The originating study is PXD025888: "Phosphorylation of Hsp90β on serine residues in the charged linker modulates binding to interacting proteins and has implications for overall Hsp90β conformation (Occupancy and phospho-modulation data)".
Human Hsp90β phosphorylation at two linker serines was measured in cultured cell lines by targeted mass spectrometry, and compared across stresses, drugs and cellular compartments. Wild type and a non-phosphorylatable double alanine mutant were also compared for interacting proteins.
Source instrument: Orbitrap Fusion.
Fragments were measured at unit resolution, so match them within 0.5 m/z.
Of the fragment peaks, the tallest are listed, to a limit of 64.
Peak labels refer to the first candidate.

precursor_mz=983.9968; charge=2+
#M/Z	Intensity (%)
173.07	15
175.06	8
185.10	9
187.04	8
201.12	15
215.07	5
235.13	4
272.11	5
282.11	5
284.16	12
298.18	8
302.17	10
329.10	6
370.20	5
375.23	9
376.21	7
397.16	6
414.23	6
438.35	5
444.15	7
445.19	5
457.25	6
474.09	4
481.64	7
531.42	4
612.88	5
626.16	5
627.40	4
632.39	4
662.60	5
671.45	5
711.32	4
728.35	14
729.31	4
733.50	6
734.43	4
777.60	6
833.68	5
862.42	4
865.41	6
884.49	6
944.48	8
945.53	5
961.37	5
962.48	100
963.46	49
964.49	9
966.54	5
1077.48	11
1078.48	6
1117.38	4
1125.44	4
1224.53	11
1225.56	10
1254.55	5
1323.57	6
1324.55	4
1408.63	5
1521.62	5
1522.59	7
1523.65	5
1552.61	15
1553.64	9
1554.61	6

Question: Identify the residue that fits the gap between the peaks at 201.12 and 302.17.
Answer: The peaks are 101.05 apart, matching threonine (T) with residue mass 101.05.

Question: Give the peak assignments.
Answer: {"185.10": "y1", "370.20": "y4", "457.25": "y5", "671.45": "y7", "728.35": "y8", "865.41": "y9", "962.48": "y10", "481.64": "y10(2+)", "1077.48": "y11", "1224.53": "y12", "612.88": "y12(2+)", "1323.57": "y13", "1552.61": "y16", "201.12": "b2", "302.17": "b3", "711.32": "y8-17", "944.48": "y10-18", "284.16": "b3-18", "397.16": "b4-18", "626.16": "b7-18", "173.07": "a2", "444.15": "a5", "862.42": "a9", "729.31": "y8+i", "963.46": "y10+i", "1078.48": "y11+i", "1225.56": "y12+i", "1324.55": "y13+i", "1553.64": "y16+i"}

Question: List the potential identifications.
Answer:
- TVTLGGDVFDPHGTLSGGAR[+10.0083] - near certain, 99%

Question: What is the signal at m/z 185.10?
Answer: m/z 185.10: y1, the last residue (R), charge 1+.